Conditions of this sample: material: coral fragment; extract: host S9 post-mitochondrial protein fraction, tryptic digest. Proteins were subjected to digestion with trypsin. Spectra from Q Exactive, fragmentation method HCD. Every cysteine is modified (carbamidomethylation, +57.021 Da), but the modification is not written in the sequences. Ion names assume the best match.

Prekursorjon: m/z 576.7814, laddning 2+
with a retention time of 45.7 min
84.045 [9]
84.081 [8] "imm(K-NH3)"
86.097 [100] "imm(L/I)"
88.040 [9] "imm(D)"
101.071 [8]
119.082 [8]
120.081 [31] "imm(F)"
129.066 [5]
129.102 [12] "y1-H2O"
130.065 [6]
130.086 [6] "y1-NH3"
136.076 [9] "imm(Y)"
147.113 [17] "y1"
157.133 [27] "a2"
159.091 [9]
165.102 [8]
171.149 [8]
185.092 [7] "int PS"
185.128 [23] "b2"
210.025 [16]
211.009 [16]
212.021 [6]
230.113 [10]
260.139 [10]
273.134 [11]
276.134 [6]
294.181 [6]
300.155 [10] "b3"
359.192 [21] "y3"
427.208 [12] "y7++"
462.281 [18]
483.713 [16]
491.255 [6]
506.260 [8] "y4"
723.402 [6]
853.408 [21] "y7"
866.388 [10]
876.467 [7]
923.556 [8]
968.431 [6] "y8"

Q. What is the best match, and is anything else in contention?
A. IADPSYFPDK 0.99

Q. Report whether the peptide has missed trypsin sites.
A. It has none.